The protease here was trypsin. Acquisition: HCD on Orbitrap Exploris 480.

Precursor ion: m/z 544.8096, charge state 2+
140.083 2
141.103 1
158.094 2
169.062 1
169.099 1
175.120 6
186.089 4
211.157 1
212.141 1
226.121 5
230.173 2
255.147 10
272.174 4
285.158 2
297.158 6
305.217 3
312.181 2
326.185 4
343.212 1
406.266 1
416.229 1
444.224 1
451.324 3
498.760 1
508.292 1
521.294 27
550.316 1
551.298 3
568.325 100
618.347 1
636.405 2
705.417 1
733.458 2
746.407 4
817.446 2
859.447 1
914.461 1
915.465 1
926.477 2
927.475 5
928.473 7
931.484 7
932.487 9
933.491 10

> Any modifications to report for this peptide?
Yes (a TMTpro tag on the N-terminus).

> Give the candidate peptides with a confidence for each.
[+304.2071]-TDPQAPR 0.99

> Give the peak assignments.
175.120 y1, 272.174 y2, 343.212 y3, 568.325 y5, 406.266 b1, 521.294 b2, 618.347 b3, 746.407 b4, 817.446 b5, 158.094 y1-NH3, 255.147 y2-NH3, 326.185 y3-NH3, 551.298 y5-NH3, 141.103 int AP-CO, 169.099 int AP, 226.121 int PQ, 297.158 int PQA, 305.217 whole tag

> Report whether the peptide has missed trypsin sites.
There are none.

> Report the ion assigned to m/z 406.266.
m/z 406.266 is due to b1, that is, the first residue (T), charge 1+.

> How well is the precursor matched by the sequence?
The calculated m/z is 544.8046, so the error is +9.2 ppm.